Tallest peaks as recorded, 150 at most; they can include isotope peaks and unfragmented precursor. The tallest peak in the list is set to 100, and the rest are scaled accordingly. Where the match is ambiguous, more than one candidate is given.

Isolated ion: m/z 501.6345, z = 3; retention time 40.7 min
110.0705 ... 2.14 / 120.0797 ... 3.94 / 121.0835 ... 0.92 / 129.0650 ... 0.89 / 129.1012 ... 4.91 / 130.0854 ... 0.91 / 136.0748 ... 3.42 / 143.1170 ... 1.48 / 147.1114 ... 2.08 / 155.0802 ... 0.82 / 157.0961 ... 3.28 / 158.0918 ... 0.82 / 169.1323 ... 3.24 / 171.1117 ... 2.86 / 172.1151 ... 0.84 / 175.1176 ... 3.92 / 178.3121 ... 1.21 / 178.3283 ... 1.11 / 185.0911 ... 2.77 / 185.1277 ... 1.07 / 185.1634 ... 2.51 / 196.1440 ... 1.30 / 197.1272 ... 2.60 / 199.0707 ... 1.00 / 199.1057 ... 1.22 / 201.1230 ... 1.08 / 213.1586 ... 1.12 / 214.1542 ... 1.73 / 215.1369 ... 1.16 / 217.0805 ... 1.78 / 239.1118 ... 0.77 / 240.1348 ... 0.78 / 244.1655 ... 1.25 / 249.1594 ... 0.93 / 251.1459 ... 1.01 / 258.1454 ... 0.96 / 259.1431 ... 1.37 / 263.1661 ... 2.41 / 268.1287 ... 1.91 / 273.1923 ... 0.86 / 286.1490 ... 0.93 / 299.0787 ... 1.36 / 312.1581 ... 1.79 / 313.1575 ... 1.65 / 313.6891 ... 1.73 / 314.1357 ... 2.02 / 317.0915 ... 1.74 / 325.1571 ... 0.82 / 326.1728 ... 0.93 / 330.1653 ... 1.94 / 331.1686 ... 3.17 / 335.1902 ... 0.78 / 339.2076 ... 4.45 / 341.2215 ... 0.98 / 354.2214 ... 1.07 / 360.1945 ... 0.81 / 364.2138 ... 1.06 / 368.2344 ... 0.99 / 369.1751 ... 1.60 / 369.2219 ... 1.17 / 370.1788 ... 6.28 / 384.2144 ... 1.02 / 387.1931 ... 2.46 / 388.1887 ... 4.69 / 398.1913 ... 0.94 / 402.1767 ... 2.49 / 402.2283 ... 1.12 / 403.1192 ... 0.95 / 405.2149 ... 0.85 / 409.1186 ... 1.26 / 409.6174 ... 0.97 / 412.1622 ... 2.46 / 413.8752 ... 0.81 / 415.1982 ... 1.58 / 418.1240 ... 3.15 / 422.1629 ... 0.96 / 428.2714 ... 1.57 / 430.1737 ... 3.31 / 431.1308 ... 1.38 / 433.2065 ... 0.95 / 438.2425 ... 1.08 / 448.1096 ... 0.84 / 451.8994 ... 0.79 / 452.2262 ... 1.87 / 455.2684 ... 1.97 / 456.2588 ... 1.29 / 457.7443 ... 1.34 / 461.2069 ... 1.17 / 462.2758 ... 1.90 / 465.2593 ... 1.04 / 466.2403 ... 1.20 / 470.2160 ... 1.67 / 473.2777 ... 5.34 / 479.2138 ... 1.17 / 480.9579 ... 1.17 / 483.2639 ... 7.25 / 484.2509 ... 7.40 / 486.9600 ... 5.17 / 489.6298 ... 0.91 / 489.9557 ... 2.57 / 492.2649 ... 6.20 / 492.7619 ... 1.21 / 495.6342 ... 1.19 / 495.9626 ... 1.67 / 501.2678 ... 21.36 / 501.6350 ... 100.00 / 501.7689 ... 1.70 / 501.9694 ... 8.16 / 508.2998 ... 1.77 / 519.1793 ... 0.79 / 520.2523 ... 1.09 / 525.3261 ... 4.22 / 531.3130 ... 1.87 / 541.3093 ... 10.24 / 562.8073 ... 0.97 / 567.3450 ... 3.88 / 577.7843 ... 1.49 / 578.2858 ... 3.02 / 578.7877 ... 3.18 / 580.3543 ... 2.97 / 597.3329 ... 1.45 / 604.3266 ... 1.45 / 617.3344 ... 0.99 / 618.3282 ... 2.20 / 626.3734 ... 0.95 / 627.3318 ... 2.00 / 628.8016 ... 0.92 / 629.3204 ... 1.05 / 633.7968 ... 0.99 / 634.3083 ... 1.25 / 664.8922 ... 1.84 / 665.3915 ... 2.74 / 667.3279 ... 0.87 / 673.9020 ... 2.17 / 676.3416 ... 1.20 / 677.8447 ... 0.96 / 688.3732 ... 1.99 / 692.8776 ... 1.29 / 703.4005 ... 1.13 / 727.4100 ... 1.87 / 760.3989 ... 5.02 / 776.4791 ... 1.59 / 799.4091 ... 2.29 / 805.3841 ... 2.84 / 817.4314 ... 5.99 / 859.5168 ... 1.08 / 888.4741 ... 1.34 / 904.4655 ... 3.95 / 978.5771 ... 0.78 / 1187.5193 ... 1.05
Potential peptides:
1. GVGRPLPVTTPPRR (99%)
Mods: none
Formula: C66H115N23O17
Monoisotopic mass: 1501.8841 Da
Mass error: -1.6 ppm
Share of listed intensity explained: 39%
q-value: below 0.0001
Measured neutral mass: 1501.882 Da
Termini: one end was not made by the enzyme
Peak identities:
mz,ion
501.6350,parent+++
501.9694,parent+++ isotope
129.1012,a2+
339.2076,b7++
525.3261,y4+
175.1176,y1+
567.3450,y10++
157.0961,b2+
580.3543,b6+
665.3915,y12-NH3++
263.1661,y4++
673.9020,y12++
462.2758,y8++
727.4100,y6+
664.8922,b13++
508.2998,y4-NH3+
313.6891,y5++
495.9626,parent-NH3+++
776.4791,b8+
428.2714,y3+
495.6342,parent-H2O+++
859.5168,b9-H2O+
364.2138,y6++
626.3734,y5+
158.0918,y1-NH3+
978.5771,b10+

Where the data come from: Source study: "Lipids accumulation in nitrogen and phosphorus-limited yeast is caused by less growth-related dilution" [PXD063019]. Species listed for the study: Yarrowia lipolytica and Rhodotorula toruloides. Conditions of this sample: strain: IFO0880; material: cells; method: label-free data-dependent acquisition, Orbitrap Fusion Lumos. Proteins were digested with trypsin. Fragmented by HCD.